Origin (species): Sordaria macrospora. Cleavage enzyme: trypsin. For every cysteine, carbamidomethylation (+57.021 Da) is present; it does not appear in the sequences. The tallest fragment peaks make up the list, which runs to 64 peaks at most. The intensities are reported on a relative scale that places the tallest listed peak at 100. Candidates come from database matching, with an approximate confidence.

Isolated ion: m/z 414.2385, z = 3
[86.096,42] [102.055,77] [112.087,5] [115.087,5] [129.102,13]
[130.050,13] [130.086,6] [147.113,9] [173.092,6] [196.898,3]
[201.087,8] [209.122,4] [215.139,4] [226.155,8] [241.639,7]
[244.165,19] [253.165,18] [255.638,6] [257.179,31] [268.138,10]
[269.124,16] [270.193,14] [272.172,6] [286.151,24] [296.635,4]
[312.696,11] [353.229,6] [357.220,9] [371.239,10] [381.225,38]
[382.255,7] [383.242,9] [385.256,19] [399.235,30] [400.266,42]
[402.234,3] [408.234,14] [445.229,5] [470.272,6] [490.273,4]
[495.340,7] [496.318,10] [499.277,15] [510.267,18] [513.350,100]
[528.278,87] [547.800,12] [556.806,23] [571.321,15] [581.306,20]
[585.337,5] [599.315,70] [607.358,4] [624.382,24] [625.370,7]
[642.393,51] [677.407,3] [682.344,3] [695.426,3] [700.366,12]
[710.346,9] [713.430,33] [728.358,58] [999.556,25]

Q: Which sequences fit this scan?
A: ERLEAEIRPK
Certainty: very strong
Other contenders: -

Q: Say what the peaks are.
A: {"L/I immonium": 86.10, "a1": 102.06, "R-NH3 immonium": 112.09, "y1-H2O": 129.10, "y1-NH3": 130.09, "y1": 147.11, "EA-CO internal": 173.09, "EA internal": 201.09, "y2-H2O": 226.16, "y2": 244.17, "b4-H2O^2+": 255.64, "y4^2+": 257.18, "b2-H2O": 268.14, "b2-NH3": 269.12, "RL internal": 270.19, "b2": 286.15, "y5-H2O^2+": 312.70, "y6^2+": 357.22, "a3": 371.24, "b3-H2O": 381.23, "y3-H2O": 382.26, "y3-NH3": 383.24, "b3": 399.24, "y3": 400.27, "p-H2O^3+": 408.23, "RLEA internal": 470.27, "b8-H2O^2+": 490.27, "y4-H2O": 495.34, "b8^2+": 499.28, "b4-H2O": 510.27, "y4": 513.35, "b4": 528.28, "b9^2+": 547.80, "a5": 571.32, "b5-H2O": 581.31, "b5": 599.32, "y5-H2O": 624.38, "y5-NH3": 625.37, "y5": 642.39, "y6-H2O": 695.43, "a6": 700.37, "b6-H2O": 710.35, "y6": 713.43, "b6": 728.36}

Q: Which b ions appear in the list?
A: b2, b3, b4, b5, b6, b8 and b9.